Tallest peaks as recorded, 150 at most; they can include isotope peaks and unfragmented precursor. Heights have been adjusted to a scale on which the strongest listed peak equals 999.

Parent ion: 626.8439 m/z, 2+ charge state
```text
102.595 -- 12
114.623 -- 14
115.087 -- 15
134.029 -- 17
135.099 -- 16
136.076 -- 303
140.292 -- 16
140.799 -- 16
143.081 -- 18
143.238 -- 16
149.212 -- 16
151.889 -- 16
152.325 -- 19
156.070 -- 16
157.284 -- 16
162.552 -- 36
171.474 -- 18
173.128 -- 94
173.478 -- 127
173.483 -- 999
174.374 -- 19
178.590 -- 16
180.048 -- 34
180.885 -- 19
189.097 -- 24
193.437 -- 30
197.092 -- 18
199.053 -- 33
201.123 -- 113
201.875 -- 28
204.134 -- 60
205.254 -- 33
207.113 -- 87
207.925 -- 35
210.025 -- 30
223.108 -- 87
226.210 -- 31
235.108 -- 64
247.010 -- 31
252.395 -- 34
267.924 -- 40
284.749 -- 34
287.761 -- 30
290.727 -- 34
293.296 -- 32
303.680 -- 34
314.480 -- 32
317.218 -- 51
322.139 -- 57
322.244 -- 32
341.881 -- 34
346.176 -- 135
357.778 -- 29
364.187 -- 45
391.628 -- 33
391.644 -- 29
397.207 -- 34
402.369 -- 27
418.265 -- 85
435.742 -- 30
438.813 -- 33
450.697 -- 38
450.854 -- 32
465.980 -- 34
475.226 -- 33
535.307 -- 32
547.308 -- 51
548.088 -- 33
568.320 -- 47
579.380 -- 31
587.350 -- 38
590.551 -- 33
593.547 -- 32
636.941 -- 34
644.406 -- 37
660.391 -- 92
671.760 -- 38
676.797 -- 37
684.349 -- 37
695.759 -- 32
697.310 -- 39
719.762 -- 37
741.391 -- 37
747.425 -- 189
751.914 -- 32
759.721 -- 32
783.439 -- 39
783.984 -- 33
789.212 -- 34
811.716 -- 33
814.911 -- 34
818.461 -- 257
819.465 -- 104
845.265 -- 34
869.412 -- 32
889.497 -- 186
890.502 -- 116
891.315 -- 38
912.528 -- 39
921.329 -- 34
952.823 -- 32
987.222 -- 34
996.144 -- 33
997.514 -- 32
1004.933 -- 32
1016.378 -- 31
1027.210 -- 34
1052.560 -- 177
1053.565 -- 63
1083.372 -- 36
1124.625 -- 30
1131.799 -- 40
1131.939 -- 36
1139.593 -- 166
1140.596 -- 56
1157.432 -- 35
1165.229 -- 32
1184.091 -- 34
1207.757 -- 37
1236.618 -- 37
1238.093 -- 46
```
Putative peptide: ISYAASLETLGK
Assignment confidence: 0.99
Runners-up: none
PTMs: none
Molecular formula: C56H93N13O19
Theoretical neutral mass: 1251.6711 Da
Mass error: +1.7 ppm
Cleavages seen: 10 of 11
Organism: Chlamydomonas reinhardtii
Precursor neutral mass: 1251.673 Da
Residues the ladder does not order: G11-K12
Matched peaks: 136.076 [immonium Y]; 173.128 [a2]; 201.123 [b2]; 204.134 [y2]; 317.218 [y3]; 322.139 [internal-SYA]; 346.176 [b3-H2O]; 364.187 [b3]; 418.265 [y4]; 547.308 [y5]; 660.391 [y6]; 747.425 [y7]; 818.461 [y8]; 819.465 [y8 isotope]; 889.497 [y9]; 890.502 [y9 isotope]; 1052.560 [y10]; 1053.565 [y10 isotope]; 1139.593 [y11]; 1140.596 [y11 isotope]

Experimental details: The material is from Chlamydomonas reinhardtii. Soluble secretome of mating Chlamydomonas reinhardtii gametes (plus and minus mixed) was analysed to find proteases and cleaved extracellular matrix proteins such as pherophorins. Proteins were fractionated by SDS-PAGE gel slices and identified by LC-MS/MS. Runs are replicate secretome preparations without a comparison between conditions. Sample conditions: material: soluble secretome of mating gametes; extract: SDS-PAGE gel slice, tryptic digest. Digestion was done with trypsin. Fragment spectra were generated by HCD and measured on Orbitrap Fusion.